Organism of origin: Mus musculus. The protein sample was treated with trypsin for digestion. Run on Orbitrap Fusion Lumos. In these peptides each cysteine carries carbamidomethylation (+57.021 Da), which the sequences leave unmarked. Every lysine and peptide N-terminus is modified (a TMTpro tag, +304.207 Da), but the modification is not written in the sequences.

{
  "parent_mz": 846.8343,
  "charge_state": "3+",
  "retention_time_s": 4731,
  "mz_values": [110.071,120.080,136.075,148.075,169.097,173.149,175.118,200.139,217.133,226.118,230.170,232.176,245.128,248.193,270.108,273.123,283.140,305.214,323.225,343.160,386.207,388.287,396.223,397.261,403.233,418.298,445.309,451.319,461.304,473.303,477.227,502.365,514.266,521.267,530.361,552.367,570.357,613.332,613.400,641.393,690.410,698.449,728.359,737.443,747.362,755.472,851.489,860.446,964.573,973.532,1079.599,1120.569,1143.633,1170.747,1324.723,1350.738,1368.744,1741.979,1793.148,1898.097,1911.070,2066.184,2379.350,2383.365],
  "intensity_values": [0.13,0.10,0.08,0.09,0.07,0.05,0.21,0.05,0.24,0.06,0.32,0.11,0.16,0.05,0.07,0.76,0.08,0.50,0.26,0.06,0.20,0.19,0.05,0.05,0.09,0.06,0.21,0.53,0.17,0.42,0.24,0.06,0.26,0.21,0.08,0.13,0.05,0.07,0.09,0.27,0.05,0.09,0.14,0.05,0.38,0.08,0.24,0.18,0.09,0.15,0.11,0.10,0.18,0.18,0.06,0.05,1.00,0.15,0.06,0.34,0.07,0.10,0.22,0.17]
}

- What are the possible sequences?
  PAPAPKPQGLILPESGTTR
Certainty: very high
Close rivals: none close

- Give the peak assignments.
  175.12 [y1] | 283.14 [int(PQG)] | 305.21 [tag ion] | 396.22 [int(PQGL)] | 445.31 [a2] | 473.30 [b2] | 521.27 [y5] | 570.36 [b3] | 613.40 [a4] | 641.39 [b4] | 698.45 [int(PAPK)] | 747.36 [y7] | 755.47 [int(PKPQ)] | 860.45 [y8] | 973.53 [y9] | 1143.63 [y11] | 1170.75 [b6] | 1350.74 [y13-H2O] | 1368.74 [y13] | 1898.10 [y15] | 2066.18 [y17]

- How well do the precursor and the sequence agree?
  The calculated value is m/z 846.8348, and the resulting error is -0.6 ppm.

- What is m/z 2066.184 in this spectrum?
  Identity of m/z 2066.184: y17 - the last 17 residues (PAPKPQGLILPESGTTR), charge 1+.

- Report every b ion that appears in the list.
  b2, b3, b4 and b6.